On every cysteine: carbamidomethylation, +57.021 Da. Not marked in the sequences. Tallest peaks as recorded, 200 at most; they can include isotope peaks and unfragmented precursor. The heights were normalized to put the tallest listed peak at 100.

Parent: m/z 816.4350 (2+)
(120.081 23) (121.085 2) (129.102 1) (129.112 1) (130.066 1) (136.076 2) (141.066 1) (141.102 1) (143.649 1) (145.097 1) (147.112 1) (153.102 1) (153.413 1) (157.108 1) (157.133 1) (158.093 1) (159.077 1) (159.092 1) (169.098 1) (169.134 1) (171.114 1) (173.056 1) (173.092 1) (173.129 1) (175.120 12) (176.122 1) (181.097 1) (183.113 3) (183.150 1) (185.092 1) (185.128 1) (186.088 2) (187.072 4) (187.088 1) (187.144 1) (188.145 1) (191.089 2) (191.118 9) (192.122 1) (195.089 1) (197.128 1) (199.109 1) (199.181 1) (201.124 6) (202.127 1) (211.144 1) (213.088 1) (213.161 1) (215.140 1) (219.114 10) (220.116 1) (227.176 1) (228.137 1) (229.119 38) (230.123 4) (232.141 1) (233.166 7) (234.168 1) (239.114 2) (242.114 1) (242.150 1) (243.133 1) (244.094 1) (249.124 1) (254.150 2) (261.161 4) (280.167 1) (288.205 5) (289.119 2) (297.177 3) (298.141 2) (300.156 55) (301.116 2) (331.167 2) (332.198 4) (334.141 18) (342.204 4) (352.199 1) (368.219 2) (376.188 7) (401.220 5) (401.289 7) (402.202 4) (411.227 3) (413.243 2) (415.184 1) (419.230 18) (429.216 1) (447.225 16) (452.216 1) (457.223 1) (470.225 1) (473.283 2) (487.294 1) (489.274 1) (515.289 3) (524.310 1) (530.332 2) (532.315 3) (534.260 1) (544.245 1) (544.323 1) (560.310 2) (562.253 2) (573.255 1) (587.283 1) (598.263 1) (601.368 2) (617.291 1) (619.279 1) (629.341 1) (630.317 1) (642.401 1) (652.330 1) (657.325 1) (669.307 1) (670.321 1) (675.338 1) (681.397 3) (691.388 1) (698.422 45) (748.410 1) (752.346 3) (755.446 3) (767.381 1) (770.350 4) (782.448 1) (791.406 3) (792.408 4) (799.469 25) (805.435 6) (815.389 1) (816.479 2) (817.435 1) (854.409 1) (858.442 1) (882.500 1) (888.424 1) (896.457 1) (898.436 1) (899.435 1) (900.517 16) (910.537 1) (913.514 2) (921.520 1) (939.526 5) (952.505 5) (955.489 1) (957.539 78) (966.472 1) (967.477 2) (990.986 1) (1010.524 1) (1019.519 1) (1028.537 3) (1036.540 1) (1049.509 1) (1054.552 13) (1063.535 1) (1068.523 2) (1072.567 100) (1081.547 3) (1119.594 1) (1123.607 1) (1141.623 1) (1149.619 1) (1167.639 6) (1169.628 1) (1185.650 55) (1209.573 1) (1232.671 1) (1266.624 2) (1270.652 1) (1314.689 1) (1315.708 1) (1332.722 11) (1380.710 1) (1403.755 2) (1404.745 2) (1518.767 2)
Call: LDAFLDGTTPAEILR [almost certain]
Formula: C73H118N18O24; Calculated mass: 1630.8566 Da; Mass error: -0.7 ppm; Matched intensity: 81%; Cleavages seen: 13 of 14; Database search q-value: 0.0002; Organism: Streptomyces rimosus
Assigned peaks: 120.081 is immonium F; 121.085 is immonium F 13C; 129.112 is immonium R; 141.066 is GT-H2O internal; 141.102 is PA-CO internal; 157.108 is y1-H2O+; 158.093 is y1-NH3+; 159.077 is GT internal; 169.098 is PA internal; 171.114 is TP-CO internal; 173.056 is DG internal; 175.120 is y1+; 176.122 is y1+ 13C; 181.097 is TP-H2O internal; 187.072 is DA internal; 191.118 is AF-CO internal; 192.122 is AF-CO internal 13C; 199.109 is TP internal; 199.181 is IL-CO internal; 201.124 is a2+; 202.127 is a2+ 13C; 215.140 is EI-CO internal; 219.114 is AF internal; 220.116 is AF internal 13C; 227.176 is IL internal; 229.119 is b2+; 230.123 is b2+ 13C; 233.166 is FL-CO internal; 234.168 is FL-CO internal 13C; 243.133 is EI internal; 261.161 is FL internal; 288.205 is y2+; 298.141 is PAE internal; 300.156 is b3+; 332.198 is AFL internal; 334.141 is DAF internal; 376.188 is FLD internal; 401.289 is y3+; 411.227 is PAEI internal; 419.230 is a4+; 429.216 is b4-H2O+; 447.225 is b4+; 524.310 is PAEIL internal; 530.332 is y4+; 532.315 is a5+; 560.310 is b5+; 601.368 is y5+; 657.325 is b6-H2O+; 675.338 is b6+; 681.397 is y6-NH3+; 698.422 is y6+; 782.448 is y7-NH3+; 799.469 is y7+; 882.500 is y8-H2O+; 900.517 is y8+; 939.526 is y9-H2O+; 957.539 is y9+; 1054.552 is y10-H2O+; 1072.567 is y10+; 1167.639 is y11-H2O+; 1185.650 is y11+; 1332.722 is y12+; 1403.755 is y13+

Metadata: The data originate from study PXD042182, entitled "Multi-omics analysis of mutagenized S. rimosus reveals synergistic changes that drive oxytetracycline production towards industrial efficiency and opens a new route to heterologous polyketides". Sample species: Streptomyces rimosus subsp. rimosus. Protein cleavage by trypsin. Instrument: Q Exactive HF. Peaks come from MaxQuant's processed lists, in which most multiply charged fragments are given as 1+.